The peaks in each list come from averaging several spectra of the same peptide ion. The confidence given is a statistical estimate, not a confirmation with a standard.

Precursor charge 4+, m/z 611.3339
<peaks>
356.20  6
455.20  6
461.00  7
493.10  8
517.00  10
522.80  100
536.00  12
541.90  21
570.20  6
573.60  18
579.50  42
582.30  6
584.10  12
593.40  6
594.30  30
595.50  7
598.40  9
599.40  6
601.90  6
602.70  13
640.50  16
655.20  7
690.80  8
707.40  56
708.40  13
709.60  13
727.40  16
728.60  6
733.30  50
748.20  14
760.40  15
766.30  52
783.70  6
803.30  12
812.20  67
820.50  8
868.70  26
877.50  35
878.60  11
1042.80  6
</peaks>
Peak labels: y5 594.30, y6 707.40, y7 820.50, y8 877.50, y11++ 582.30, b11++ 584.10, b12++ 640.50, b13++ 690.80, b14++ 748.20, b15++ 783.70, b15+++ 522.80, b16++ 812.20, b16+++ 541.90, b17++ 868.70, b17+++ 579.50, b19+++ 655.20, b21+++ 733.30, b22+++ 766.30, y6 isotope 708.40, y8 isotope 878.60
Putative peptide: AVKPHVDSFNALTNAGLLNYAVK
Chance of being right: 0.99
Modified residues: none
Elemental formula: C111H176N30O32
Taxon: Schizosaccharomyces pombe
Residues whose order the peaks leave open: A1-A11, Y20-A21

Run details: Material from Schizosaccharomyces pombe was analysed. How were the ions fragmented? By CID. Fragments were measured at unit resolution, so match them within 0.5 m/z.